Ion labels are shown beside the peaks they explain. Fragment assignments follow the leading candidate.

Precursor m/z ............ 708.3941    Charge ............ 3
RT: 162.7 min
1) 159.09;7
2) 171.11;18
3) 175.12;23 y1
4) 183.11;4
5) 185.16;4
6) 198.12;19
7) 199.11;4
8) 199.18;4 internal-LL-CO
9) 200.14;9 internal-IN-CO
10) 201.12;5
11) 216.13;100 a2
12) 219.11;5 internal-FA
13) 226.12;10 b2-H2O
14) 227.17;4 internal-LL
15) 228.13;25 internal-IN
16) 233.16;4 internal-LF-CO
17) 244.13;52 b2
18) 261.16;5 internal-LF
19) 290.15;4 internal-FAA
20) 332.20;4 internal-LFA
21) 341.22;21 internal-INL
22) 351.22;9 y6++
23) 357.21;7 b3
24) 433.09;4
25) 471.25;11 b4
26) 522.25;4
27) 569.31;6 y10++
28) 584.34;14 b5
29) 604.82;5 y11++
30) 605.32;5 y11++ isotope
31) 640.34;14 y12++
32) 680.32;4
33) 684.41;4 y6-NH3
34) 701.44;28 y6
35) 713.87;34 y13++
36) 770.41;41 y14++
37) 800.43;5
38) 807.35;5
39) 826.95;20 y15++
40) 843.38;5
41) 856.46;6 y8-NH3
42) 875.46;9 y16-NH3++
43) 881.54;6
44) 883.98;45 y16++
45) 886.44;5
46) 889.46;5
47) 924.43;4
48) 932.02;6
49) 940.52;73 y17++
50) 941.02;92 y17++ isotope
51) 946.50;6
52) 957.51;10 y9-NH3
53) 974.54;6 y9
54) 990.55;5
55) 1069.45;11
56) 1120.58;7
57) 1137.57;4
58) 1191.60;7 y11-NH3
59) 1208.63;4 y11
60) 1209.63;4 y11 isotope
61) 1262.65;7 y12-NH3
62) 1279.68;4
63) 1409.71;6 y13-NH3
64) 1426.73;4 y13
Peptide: (cam)-SVINLLFAAYTGDVSALRR (moderate)

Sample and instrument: The biological material was derived from Mus musculus. Sample details: genotype: wild type. The digestion used trypsin. Measured on Q Exactive Plus (HCD).